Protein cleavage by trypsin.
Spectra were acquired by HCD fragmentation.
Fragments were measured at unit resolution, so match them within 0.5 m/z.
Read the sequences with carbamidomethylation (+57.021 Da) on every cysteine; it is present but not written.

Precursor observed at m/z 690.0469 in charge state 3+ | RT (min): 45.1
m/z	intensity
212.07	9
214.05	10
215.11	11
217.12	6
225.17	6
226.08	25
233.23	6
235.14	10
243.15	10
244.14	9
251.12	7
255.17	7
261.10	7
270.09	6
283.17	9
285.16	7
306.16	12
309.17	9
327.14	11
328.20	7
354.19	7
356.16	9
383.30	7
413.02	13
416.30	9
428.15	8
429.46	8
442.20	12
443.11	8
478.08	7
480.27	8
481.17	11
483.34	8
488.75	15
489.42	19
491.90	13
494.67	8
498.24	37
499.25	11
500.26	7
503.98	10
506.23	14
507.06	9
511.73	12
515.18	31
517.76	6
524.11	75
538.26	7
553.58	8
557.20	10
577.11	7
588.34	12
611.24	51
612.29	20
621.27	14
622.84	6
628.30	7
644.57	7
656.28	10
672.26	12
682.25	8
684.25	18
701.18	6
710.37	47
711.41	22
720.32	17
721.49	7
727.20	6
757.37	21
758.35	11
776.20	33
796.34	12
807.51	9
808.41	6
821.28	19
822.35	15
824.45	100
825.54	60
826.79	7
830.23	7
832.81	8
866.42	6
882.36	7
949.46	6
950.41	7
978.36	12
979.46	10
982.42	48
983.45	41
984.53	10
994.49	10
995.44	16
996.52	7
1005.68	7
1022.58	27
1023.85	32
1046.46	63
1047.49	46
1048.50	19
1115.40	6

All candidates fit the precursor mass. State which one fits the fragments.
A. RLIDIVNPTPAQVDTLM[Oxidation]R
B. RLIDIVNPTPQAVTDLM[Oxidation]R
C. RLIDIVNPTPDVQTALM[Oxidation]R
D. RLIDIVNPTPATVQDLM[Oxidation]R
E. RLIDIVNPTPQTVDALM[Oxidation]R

E, RLIDIVNPTPQTVDALM[Oxidation]R.

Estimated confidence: high
Peak labels:
mz,ion
824.45,b7
524.11,y9 2+
1046.46,y9
825.54,b7 13C
611.24,b5
710.37,b6
1047.49,y9 13C
498.24,b4
1022.58,b9
711.41,b6 13C
612.29,b5 13C
821.28,y7
684.25,parent-H2O 3+
720.32,y6
506.23,y4
621.27,y5
306.16,b5 2+
511.73,b9 2+
481.17,b4-NH3
499.25,b4 13C
480.27,b4-H2O
383.30,b3
721.49,y6 13C
270.09,b2
622.84,y11 2+
949.46,y8